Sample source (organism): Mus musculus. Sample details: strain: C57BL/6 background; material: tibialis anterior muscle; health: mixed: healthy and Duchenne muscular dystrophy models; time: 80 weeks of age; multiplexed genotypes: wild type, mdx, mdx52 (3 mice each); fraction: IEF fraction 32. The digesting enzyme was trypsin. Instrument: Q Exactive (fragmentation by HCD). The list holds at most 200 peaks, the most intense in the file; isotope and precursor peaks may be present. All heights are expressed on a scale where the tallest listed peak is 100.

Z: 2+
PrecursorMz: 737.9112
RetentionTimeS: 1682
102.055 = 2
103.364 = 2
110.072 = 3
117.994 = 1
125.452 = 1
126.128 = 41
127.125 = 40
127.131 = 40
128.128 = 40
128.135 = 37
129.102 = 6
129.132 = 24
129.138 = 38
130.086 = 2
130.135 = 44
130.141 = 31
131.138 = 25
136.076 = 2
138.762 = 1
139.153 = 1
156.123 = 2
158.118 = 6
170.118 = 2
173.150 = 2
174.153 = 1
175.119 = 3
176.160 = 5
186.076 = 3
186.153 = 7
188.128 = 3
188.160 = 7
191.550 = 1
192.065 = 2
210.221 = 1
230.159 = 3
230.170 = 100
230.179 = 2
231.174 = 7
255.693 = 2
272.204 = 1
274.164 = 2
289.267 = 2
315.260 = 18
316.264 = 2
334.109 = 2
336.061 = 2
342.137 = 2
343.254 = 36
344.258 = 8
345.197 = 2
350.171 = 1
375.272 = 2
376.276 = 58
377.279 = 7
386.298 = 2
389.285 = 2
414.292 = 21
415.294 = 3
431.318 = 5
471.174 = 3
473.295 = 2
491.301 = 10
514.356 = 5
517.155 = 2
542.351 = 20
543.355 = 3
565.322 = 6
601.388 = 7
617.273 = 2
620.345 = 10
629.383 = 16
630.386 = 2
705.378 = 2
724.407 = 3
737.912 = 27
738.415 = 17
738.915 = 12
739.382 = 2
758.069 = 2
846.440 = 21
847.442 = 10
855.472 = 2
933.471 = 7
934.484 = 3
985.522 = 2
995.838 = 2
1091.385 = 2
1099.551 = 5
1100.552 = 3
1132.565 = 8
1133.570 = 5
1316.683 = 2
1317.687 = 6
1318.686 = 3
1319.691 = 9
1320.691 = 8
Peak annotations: tag ion (230.170); y1 (376.276); reporter ion (130.135); reporter ion (126.128); reporter ion (128.128); reporter ion (127.125); reporter ion (127.131); reporter ion (129.138); reporter ion (128.135); b1 (343.254); reporter ion (130.141); precursor 2+ (737.912); reporter ion (131.138); reporter ion (129.132); y5 (846.440); b2 (414.292); b3 (542.351); a1 (315.260); precursor 2+ M+1 (738.415); b4 (629.383); precursor 2+ M+2 (738.915); y5 M+1 (847.442); y3 (620.345); y2 (491.301); y8 (1132.565); b1 M+1 (344.258); y1 M+1 (377.279); y6 (933.471); tag ion M+1 (231.174); a4 (601.388); y8 M+1 (1133.570); a3 (514.356); b8 (1099.551); b2 M+1 (415.294); b8 M+1 (1100.552); int PEED (471.174); b3 M+1 (543.355); a2 (386.298); b4 M+1 (630.386); b6 (855.472); immonium E (102.055); y2-H2O (473.295); a1 M+1 (316.264)
Peptide: (+229.16)-LAQSPEEDK(+229.16) (confidence 99%)
Mods: a TMT 6/10/11-plex tag on the N-terminus and a TMT 6/10/11-plex tag on K9
Elemental formula: C58[13C]8H109N13[15N]2O22
Monoisotopic mass: 1473.8081 Da
Explained intensity: 85%
Backbone bonds with an ion: 7 of 8
Protein: Cardiomyopathy-associated protein 5 (Cmya5, Q70KF4)
Protein positions: 286-294
Taxon: Mus musculus
Stretches of unproven order: P5-E6